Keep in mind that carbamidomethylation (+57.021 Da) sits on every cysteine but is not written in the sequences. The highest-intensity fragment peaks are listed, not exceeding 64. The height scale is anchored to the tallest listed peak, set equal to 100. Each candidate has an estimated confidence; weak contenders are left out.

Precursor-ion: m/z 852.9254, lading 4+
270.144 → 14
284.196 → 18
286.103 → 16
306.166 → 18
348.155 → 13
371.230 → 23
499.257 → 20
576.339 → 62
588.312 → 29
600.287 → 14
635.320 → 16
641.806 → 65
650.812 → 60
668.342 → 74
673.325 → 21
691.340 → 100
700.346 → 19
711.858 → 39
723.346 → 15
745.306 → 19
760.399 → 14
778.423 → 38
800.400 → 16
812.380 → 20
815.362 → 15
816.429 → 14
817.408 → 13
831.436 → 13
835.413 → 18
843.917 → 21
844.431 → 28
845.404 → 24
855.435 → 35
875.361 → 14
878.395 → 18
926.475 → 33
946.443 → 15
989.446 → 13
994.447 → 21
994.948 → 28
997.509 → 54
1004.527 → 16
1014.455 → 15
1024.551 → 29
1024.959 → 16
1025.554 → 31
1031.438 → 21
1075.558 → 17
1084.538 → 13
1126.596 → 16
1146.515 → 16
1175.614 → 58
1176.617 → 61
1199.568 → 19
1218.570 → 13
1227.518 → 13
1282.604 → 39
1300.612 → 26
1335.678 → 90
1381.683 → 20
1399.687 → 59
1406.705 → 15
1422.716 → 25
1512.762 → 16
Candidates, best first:
1) HLSLAEGFAASDTVLSSSSLVSSVATGMVPSGWSA	90%
Precursor mass error: +5.0 ppm; Matched intensity: 36%; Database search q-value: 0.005
Ions assigned:
| m/z | ion |
|---|---|
| 691.340 | b14-H2O^2+ |
| 641.806 | b13-H2O^2+ |
| 650.812 | b13^2+ |
| 1399.687 | b14 |
| 997.509 | b10 |
| 1282.604 | b13-H2O |
| 855.435 | b8 |
| 926.475 | b9 |
| 1300.612 | b13 |
| 843.917 | b17^2+ |
| 1381.683 | b14-H2O |
| 499.257 | b10^2+ |
| 1199.568 | b12 |
| 700.346 | b14^2+ |
| 800.400 | b16^2+ |
| 1512.762 | b15 |
| 600.287 | b12^2+ |
| 1084.538 | b11 |

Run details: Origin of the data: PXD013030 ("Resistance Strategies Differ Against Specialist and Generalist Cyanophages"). Sample details: organism: Synechococcus; treatment: uninfected. Digestion of the proteins employed trypsin. Instrument = Q Exactive; fragmentation = HCD.